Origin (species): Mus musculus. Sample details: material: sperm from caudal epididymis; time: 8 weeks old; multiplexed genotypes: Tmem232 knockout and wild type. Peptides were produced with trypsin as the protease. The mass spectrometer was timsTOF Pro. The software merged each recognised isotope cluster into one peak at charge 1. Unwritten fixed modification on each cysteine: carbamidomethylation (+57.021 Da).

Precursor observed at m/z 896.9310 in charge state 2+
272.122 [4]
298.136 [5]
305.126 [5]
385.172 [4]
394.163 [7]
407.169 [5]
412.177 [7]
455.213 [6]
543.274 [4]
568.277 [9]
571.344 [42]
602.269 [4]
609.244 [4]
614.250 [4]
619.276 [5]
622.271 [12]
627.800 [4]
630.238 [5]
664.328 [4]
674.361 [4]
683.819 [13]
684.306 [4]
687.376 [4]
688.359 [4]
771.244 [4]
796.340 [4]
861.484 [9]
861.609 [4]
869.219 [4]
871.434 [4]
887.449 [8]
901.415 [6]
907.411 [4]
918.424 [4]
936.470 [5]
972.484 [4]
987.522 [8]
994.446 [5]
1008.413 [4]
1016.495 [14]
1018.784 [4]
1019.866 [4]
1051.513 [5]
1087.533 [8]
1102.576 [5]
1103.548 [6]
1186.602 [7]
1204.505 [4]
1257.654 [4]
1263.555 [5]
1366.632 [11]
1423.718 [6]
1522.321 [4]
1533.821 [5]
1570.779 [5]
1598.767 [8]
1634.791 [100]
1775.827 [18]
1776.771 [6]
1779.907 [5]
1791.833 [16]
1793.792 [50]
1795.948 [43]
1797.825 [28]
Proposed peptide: GTPSSGGFDDSTLPLVDK
Probability: 0.60
Could also be: nothing close
Measured neutral mass: 1791.847 Da
Peak assignments:
m/z 1634.791: y16
m/z 571.344: y5
m/z 987.522: y9
m/z 412.177: b5-H2O
m/z 1102.576: y10
m/z 1204.505: b13-H2O
m/z 272.122: int(PSS)
m/z 543.274: y10-NH3++